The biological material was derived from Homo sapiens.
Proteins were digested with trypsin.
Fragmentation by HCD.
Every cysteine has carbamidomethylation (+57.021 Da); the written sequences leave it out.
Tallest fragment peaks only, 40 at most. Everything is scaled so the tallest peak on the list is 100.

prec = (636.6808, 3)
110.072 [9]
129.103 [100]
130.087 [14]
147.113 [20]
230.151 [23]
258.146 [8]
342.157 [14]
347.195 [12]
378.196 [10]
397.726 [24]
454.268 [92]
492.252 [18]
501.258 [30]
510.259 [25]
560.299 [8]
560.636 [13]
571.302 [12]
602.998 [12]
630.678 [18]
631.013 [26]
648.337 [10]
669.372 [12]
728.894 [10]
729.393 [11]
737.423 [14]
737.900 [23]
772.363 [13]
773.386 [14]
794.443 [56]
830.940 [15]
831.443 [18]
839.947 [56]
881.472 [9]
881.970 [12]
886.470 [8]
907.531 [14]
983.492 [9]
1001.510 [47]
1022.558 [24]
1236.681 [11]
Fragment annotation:
| m/z | ion |
|---|---|
| 110.072 | imm. H |
| 129.103 | y1-H2O |
| 130.087 | y1-NH3 |
| 147.113 | y1 |
| 230.151 | b2 |
| 258.146 | y2-H2O |
| 342.157 | int GFH |
| 347.195 | y3 |
| 378.196 | b7-H2O++ |
| 397.726 | y7++ |
| 454.268 | y8++ |
| 492.252 | y4-H2O |
| 501.258 | b9++ |
| 510.259 | y4 |
| 560.299 | y15+++ |
| 560.636 | y15+++ iso1 |
| 571.302 | b5 |
| 602.998 | y16+++ |
| 630.678 | prec-H2O+++ |
| 631.013 | prec-H2O+++ iso1 |
| 669.372 | y12++ |
| 728.894 | y13-H2O++ |
| 729.393 | y13-NH3++ |
| 737.423 | y6 |
| 737.900 | y13++ |
| 794.443 | y7 |
| 830.940 | y15-H2O++ |
| 831.443 | y15-H2O++ iso1 |
| 839.947 | y15++ |
| 881.472 | b16++ |
| 881.970 | b16++ iso1 |
| 907.531 | y8 |
| 983.492 | b9-H2O |
| 1001.510 | b9 |
| 1022.558 | y9 |
| 1236.681 | y11 |
Peptide call: TKGFHTTIDIGVKYAEK [99%]
Modifications: none
Molecular formula: C87H138N22O26
Theoretical neutral mass: 1907.0153 Da
Organism: Homo sapiens
Precursor neutral mass: 1907.021 Da